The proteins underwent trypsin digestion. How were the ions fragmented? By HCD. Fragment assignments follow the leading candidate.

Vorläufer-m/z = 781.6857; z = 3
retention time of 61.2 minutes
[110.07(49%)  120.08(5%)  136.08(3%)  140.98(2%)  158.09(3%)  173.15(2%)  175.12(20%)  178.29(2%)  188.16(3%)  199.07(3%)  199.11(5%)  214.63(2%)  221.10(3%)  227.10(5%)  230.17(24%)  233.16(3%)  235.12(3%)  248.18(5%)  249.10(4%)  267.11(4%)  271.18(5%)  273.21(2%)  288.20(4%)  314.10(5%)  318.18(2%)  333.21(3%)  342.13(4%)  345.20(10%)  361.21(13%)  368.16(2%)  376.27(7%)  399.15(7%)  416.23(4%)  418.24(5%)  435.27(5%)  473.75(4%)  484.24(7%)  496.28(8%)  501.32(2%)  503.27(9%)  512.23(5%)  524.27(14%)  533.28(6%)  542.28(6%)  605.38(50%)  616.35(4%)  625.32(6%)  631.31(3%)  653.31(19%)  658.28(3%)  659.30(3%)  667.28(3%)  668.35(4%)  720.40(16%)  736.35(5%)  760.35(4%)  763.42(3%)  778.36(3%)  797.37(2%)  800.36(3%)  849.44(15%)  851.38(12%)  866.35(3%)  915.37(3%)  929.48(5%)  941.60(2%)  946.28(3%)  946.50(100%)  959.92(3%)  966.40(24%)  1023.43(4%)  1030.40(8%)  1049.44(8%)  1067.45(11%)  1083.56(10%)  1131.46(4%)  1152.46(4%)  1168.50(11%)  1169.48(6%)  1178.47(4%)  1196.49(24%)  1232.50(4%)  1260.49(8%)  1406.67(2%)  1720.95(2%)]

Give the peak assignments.
mz,ion
110.07,immonium H
120.08,immonium F
136.08,immonium Y
158.09,y1-NH3
175.12,y1
199.11,PE-CO internal
227.10,PE internal
230.17,whole tag
235.12,HP internal
249.10,EH-H2O internal
267.11,EH internal
271.18,y2-NH3
288.20,y2
318.18,GIF internal
333.21,a1
342.13,PED internal
361.21,b1
368.16,TEH internal
399.15,PEDG internal
418.24,y3-NH3
435.27,y3
473.75,y8^2+
496.28,a2
512.23,PEDGI internal
524.27,b2
533.28,y9-H2O^2+
542.28,y9^2+
605.38,y5
625.32,a3
653.31,b3
659.30,PEDGIF internal
720.40,y6
736.35,b4-CH4SO
760.35,p-CH4SO^3+
849.44,y7
851.38,b5-CH4SO
915.37,b5
929.48,y8-NH3
946.50,y8
966.40,b6-CH4SO
1030.40,b6
1067.45,b7-CH4SO
1083.56,y9
1131.46,b7
1196.49,b8-CH4SO
1232.50,a8
1260.49,b8

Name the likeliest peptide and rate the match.
[+229.1629]-MYEM[+15.9949]DDTEHPEDGIFIR (confidence 99%)

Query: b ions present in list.
b1, b2, b3, b5, b6, b7 and b8.

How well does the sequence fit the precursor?
Against the calculated m/z of 781.6872, the error is -1.9 ppm.

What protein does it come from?
Mitotic checkpoint protein BUB3 (BUB3, O43684, Homo sapiens), residues 298 to 314 (other genes whose proteins hold it: 1).

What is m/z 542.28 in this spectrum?
Peak m/z 542.28 -> y9^2+: the last 9 residues (HPEDGIFIR), charge 2+.